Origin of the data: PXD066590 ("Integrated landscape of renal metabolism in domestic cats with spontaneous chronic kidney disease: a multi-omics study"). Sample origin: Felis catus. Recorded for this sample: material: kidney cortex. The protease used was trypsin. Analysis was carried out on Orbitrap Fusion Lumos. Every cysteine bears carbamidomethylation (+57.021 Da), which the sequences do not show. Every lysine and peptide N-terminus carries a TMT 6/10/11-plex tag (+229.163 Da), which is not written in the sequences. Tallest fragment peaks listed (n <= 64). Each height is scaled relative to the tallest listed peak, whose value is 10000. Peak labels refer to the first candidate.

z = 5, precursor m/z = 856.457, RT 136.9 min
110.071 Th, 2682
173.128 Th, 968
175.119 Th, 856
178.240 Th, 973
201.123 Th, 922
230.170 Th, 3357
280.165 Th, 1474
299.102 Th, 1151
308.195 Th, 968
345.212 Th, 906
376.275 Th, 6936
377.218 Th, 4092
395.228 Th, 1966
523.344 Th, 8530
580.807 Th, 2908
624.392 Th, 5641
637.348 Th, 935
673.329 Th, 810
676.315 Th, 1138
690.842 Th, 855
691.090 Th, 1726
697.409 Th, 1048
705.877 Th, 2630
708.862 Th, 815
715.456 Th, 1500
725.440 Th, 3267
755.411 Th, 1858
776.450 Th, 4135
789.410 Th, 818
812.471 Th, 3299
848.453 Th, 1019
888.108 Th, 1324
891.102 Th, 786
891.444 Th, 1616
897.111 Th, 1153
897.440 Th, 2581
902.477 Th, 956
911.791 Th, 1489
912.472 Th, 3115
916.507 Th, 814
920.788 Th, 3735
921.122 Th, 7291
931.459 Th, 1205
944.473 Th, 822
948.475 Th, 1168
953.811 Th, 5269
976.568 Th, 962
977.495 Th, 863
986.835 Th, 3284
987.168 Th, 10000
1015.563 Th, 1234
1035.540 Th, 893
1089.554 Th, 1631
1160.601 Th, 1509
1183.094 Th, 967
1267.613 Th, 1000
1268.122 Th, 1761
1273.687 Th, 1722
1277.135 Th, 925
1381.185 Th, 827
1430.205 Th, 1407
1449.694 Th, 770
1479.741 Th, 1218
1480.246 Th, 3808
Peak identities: immonium H (110.071), internal-IS-CO (173.128), internal-IS (201.123), tag ion (230.170), internal-PPI (308.195), y1 (376.275), internal-PPIS (395.228), y2 (523.344), b8++ (580.807), y3 (624.392), b9++ (637.348), b10++ (705.877), y4 (725.440), b11++ (755.411), y5 (812.471), b21+++ (897.111), b21+++ 13C (897.440), b14++ (912.472), b22+++ (920.788), b22+++ 13C (921.122), b6-NH3 (944.473), b23+++ (953.811), b24+++ (986.835), b24+++ 13C (987.168), b8 (1160.601), b20-H2O++ (1267.613), b20-NH3++ (1268.122), b9 (1273.687), b23++ (1430.205), b24++ (1479.741), b24++ 13C (1480.246)
Best match: FQHFATQAIHVGQEPEQWTSHAVVPPISLSTTFK at M+1
Estimated confidence: 0.90
Modified residues: only the fixed ones | Calculated mass: 4276.2475 Da | Bonds covered: 14 of 33 | Protein's organism: Felis catus | Neutral mass: 4277.249 Da (M+1 peak) | Order not fixed by the main ion series: F1-A8, G12-E14, P15-H21, P25-L29